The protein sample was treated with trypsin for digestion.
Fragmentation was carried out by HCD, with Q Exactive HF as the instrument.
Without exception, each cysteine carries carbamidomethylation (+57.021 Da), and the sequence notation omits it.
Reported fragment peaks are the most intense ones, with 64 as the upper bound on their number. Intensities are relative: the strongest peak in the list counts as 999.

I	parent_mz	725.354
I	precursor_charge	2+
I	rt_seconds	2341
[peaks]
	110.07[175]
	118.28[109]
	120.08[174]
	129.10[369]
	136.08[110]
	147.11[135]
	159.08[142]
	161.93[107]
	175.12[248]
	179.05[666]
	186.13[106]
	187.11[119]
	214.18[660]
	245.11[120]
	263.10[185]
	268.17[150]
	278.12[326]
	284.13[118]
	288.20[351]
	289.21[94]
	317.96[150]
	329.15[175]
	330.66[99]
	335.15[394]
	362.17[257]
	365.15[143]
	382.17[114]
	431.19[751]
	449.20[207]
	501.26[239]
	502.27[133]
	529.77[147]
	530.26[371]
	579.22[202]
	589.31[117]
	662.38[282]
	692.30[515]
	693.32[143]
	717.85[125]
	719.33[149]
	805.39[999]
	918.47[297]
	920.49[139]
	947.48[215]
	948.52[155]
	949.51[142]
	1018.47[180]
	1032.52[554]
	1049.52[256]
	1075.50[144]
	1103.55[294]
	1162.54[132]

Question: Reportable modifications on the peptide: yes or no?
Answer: The answer is no.

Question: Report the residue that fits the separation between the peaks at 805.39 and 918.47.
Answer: With a residue mass of 113.08, leucine or isoleucine (L/I) matches the gap of 113.08.

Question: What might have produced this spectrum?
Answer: {"ASSTANIILEDCR": 0.99}

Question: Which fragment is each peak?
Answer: {"175.12": "y1 +R", "335.15": "y2 +C", "579.22": "y4 +ED", "692.30": "y5 +L", "805.39": "y6 +I", "918.47": "y7 +I", "1032.52": "y8 +N", "1103.55": "y9 +A", "159.08": "b2 +AS", "329.15": "b4-H2O"}

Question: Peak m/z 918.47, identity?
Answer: m/z 918.47, ion y7, the last 7 residues (IILEDCR), charge 1+.

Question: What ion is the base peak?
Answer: The m/z 805.39 peak is y6, meaning the last 6 residues (ILEDCR), charge 1+.

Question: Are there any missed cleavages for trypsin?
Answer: No, none.